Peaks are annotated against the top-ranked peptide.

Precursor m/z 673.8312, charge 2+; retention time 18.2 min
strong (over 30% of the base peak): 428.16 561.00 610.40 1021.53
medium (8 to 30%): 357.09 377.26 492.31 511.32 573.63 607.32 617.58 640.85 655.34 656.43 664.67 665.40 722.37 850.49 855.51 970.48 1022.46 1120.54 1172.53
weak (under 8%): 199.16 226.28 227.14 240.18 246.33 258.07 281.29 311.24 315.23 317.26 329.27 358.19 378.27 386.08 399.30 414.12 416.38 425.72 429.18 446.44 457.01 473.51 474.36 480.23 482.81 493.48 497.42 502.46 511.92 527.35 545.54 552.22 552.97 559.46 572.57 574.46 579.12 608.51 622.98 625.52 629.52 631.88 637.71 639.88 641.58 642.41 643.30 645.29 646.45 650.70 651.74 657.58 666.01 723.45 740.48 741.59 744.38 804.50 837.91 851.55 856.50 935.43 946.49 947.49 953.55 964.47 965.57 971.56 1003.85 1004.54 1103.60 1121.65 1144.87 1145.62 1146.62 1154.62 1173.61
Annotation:
377.26	y3
378.27	y3 13C
428.16	b8(2+)
482.81	y8(2+)
492.31	y4
493.48	y4 13C
511.32	y9(2+)
561.00	y10(2+)
607.32	y5
617.58	y11(2+)
625.52	b6
664.67	precursor-18(2+)
722.37	y6
740.48	b7
741.59	b7 13C
850.49	y7
851.55	y7 13C
855.51	b8
856.50	b8 13C
946.49	y8-18
953.55	b9-17
964.47	y8
965.57	y8 13C
970.48	b9
971.56	b9 13C
1004.54	y9-17
1021.53	y9
1022.46	y9 13C
1103.60	y10-17
1120.54	y10
1121.65	y10 13C
1172.53	b11
1173.61	b11 13C
Peptide call: ILVGNKDDDSDR
Confidence: 99%
Modifications: none | Elemental formula: C54H91N17O23 | Precursor mass error: +0.4 ppm | Cleavages seen: 10 of 11 | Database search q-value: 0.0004 | Protein: Ras-related protein Rab-35 (A0A8W8KBX5) | Position in protein: 116-127 | Species: Magallana gigas | Neutral mass: 1345.648 Da

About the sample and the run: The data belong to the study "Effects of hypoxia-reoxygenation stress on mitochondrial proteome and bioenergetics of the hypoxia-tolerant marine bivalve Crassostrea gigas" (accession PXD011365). Source organism: Magallana gigas. Experimental condition: material: gill mitochondria. The digestion used trypsin. Fragmentation: CID. Low-resolution MS/MS; allow 0.5 m/z on fragment masses.